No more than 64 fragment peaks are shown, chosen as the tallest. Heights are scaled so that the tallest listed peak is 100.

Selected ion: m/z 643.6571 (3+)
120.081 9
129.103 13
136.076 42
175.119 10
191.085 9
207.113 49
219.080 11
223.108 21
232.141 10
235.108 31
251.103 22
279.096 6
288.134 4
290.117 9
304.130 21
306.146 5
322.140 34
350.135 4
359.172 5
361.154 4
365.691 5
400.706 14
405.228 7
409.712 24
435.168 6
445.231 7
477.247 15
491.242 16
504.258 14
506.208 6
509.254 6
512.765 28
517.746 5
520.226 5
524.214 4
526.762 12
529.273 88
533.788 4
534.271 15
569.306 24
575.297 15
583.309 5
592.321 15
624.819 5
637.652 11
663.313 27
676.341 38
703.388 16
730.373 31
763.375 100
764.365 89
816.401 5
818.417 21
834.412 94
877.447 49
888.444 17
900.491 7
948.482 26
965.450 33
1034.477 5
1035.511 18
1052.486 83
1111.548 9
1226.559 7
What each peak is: 120.081 [F immonium], 136.076 [Y immonium], 175.119 [y1], 350.135 [internal DYA], 400.706 [b7-H2O++], 405.228 [y3], 409.712 [b7++], 491.242 [b8++], 504.258 [b4], 526.762 [b9++], 534.271 [y4], 575.297 [b5], 583.309 [b10++], 624.819 [b11-H2O++], 637.652 [parent-H2O+++], 663.313 [y5], 703.388 [b6], 764.365 [y6], 818.417 [b7], 877.447 [y7], 948.482 [y8], 1111.548 [y9]
Call: ARFEAKDYALTEEVMR
Certainty: near certain
Mods: none | Chemical formula: C84H133N23O27S | Matched intensity: 33% | Bond coverage: 11 of 15 | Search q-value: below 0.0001 | Measured neutral mass: 1927.949 Da | Order taken from the database: A1-E4, V14-M15
Likely interfering peptide: AYSMASFPAEGR/2 at m/z 643.80, with 232.141 [y2], 235.108 [b2], 322.140 [b3], 524.214 [b5], 529.273 [y5], 676.341 [y6], 763.375 [y7], 834.412 [y8], 965.450 [y9], 1052.486 [y10]

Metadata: Organisms in this study: Cellulophaga lytica and Pseudosulfitobacter pseudonitzschiae. Conditions of this sample: material: cells from agar colonies; medium: RMAR agar (1.2% agar). Enzymatic digestion was performed using trypsin. The instrument in this experiment was Orbitrap Exploris 480; ions were fragmented by HCD.